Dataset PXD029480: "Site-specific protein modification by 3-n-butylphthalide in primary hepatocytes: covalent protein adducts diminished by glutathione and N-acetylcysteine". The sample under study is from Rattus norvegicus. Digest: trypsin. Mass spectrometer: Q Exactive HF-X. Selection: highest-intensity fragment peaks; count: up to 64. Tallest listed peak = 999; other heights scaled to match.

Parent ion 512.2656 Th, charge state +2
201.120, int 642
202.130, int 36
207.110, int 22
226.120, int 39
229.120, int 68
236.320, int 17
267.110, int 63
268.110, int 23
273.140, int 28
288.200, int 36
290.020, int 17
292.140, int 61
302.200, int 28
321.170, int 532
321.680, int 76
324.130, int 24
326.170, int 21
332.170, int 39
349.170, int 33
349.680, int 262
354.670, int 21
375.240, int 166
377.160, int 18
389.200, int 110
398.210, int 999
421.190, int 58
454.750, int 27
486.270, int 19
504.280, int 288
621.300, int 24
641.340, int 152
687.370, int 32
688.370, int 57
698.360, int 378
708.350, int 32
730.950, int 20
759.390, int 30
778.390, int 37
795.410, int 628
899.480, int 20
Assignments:
288.200	y2
375.240	y3
504.280	y4
641.340	y5
321.170	y5 2+
698.360	y6
349.680	y6 2+
795.410	y7
398.210	y7 2+
454.750	y8 2+
229.120	b2
326.170	b3
486.270	y4-H2O
778.390	y7-NH3
389.200	y7-H2O 2+
201.120	a2
267.110	int HE
292.140	int PGH
324.130	int GHE
621.300	int PGHESL
Proposed sequence: DLPGHESLR
Conf.: very high
Also possible: -
Mods: none
Chemical formula: C43H70N14O15
Precursor mass error: +2.1 ppm
Explained intensity: 88%
Measured neutral mass: 1022.517 Da
Peptide ends: one end was not made by the enzyme
Order taken from the database: L8-R9